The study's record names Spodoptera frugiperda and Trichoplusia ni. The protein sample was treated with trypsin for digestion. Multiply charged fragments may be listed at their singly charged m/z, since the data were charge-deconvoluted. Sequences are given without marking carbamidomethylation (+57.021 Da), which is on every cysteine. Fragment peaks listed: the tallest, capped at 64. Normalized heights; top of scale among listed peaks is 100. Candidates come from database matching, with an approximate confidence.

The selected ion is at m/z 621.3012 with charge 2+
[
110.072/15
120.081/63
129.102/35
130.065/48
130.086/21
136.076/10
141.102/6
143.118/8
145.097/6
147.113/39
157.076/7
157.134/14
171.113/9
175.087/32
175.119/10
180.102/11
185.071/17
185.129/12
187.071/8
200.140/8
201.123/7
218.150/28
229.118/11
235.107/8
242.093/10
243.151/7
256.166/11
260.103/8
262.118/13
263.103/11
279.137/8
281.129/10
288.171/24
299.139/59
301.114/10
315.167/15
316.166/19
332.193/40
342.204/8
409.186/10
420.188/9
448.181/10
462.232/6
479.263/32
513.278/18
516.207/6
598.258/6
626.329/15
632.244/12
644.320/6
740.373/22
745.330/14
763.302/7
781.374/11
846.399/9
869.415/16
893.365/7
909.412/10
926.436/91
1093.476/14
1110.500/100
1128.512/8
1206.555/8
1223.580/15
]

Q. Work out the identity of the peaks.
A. 120.081 imm(F) | 129.102 y1-18 | 130.086 y1-17 | 147.113 y1 | 187.071 int(GE) | 200.140 y2-18 | 201.123 y2-17 | 218.150 y2 | 260.103 int(W[Oxidation]G) | 262.118 int(NF) | 288.171 a2 | 301.114 int(GEN) | 315.167 y3-17 | 316.166 b2 | 332.193 y3 | 409.186 int(NFF) | 448.181 int(GENF) | 462.232 y4-17 | 479.263 y4 | 598.258 b5-18 | 626.329 y5 | 740.373 y6 | 745.330 b6-18 | 869.415 y7 | 909.412 y8-17 | 926.436 y8 | 1110.500 y9-18 | 1128.512 y9

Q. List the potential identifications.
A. LW[Oxidation]GENFFNAK
Assignment confidence: good, 90%

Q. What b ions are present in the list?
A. b2.

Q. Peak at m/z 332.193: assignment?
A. The peak at m/z 332.193 is assigned to y3, which represents the last 3 residues (NAK), charge 1+.

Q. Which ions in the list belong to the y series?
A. y1, y2, y3, y4, y5, y6, y7, y8 and y9.